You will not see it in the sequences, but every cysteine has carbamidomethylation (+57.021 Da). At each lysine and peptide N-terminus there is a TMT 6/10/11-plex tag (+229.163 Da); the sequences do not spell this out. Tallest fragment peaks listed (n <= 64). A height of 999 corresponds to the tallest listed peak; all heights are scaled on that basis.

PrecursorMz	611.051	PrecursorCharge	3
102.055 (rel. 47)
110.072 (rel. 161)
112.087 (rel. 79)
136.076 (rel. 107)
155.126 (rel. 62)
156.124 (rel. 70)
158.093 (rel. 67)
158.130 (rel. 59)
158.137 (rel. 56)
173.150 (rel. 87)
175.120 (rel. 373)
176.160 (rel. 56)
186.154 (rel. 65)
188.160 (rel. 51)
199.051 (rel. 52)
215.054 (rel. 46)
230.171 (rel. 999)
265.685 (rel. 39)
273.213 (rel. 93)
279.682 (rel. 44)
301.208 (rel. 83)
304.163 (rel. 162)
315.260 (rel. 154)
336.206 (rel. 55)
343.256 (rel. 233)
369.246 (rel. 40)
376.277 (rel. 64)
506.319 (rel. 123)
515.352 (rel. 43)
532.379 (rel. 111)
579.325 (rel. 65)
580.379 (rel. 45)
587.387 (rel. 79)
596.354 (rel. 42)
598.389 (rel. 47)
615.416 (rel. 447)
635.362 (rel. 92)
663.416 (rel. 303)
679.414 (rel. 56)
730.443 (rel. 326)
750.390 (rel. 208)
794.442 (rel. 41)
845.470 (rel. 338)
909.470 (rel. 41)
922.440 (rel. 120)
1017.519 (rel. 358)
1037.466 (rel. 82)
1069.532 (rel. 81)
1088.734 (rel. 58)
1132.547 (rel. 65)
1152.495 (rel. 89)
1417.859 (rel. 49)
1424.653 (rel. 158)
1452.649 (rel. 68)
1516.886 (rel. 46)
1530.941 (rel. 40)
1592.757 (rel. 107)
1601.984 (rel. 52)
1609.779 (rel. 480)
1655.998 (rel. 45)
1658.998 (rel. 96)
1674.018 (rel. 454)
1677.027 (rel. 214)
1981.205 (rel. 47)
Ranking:
#1 ALAEEAAKKGR 90%
Formula: C72[13C]12H146N19[15N]3O22 | Calculated mass: 1830.1296 Da | Matched intensity: 22% | Bonds covered: 4 of 10 | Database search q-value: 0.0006 | Taxon: Homo sapiens | Measured neutral mass: 1830.131 Da
Assigned peaks: {"175.120": "y1", "1088.734": "y6", "1417.859": "y9", "1530.941": "y10", "301.208": "b1", "158.093": "y1-NH3", "273.213": "a1", "102.055": "imm(E)", "112.087": "imm(R-NH3)", "230.171": "whole tag"}

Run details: Sampled organism(s): Homo sapiens. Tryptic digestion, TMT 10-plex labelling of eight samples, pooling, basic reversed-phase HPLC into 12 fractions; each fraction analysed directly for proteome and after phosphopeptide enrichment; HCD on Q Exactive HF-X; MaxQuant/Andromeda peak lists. Recorded for this sample: strain: iPSC line with NKX2-1 GFP and SFTPC tdTomato reporters; material: iPSC-derived alveolar epithelial type 2 cells; genotype: doxycycline-inducible KRAS G12D in AAVS1; extract: whole proteome; tmt mix: doxycycline vs vehicle. Digested with trypsin. Spectra were acquired on Q Exactive HF-X. These are deconvoluted peaks, so an ion of higher charge, the precursor included, can appear at its 1+ m/z.